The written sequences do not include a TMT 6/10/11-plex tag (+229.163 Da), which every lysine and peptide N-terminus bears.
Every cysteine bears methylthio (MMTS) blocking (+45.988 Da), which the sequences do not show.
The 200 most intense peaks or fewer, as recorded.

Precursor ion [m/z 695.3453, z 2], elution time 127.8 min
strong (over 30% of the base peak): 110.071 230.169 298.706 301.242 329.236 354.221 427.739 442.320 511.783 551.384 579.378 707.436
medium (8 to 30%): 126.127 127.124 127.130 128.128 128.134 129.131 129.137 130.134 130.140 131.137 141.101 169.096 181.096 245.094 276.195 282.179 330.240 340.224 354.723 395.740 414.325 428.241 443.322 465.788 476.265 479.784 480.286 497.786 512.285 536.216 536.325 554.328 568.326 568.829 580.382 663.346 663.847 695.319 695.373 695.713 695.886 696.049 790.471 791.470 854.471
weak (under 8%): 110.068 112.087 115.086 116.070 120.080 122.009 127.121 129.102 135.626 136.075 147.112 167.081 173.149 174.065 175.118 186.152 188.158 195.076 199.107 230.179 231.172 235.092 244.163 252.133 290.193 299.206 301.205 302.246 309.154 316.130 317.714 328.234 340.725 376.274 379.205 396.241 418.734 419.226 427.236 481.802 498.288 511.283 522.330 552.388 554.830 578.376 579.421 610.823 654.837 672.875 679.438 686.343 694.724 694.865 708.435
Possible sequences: {"VLHQM(+15.99)PALCS": "99%"}
Modified residues: oxidation on M5
Chemical formula: C56[13C]4H101N14[15N]O16S3
Monoisotopic mass: 1388.6817 Da
Intensity explained: 71%
Bonds covered: 8 of 9
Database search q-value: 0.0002
From protein: Cytosolic Fe-S cluster assembly factor NUBP2 (Nubp2, Q68FS1)
Protein positions: 262-271
Stretches of unproven order: C9-S10
What each peak is: 536.216: y5 | 329.236: b1 | 442.320: b2 | 579.378: b3 | 707.436: b4 | 854.471: b5 | 427.739: b5++ | 476.265: b6++ | 511.783: b7++ | 568.326: b8++ | 790.471: b5-CH4SO | 418.734: b5-H2O++ | 419.226: b5-NH3++ | 301.242: a1 | 414.325: a2 | 551.384: a3 | 679.438: a4 | 663.346: precursor-CH4SO++ | 686.343: precursor-H2O++ | 141.101: internal PA-CO | 169.096: internal PA | 245.094: internal M(+15.99)P | 282.179: internal PAL | 316.130: internal M(+15.99)PA | 379.205: internal LHQ | 110.071: imm(H) | 230.169: whole tag | 126.127: reporter ion | 127.121: reporter ion | 127.124: reporter ion | 127.130: reporter ion | 128.128: reporter ion | 128.134: reporter ion | 129.131: reporter ion | 129.137: reporter ion | 130.134: reporter ion | 130.140: reporter ion | 131.137: reporter ion | 231.172: whole tag isotope | 302.246: a1 isotope | 330.240: b1 isotope | 428.241: b5++ isotope | 443.322: b2 isotope | 512.285: b7++ isotope | 552.388: a3 isotope | 568.829: b8++ isotope | 580.382: b3 isotope | 663.847: precursor-CH4SO++ isotope | 708.435: b4 isotope | 791.470: b5-CH4SO isotope

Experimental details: Species in the dataset: Mus musculus and Rattus norvegicus. For digestion, trypsin was used. Spectrometer: Q Exactive HF.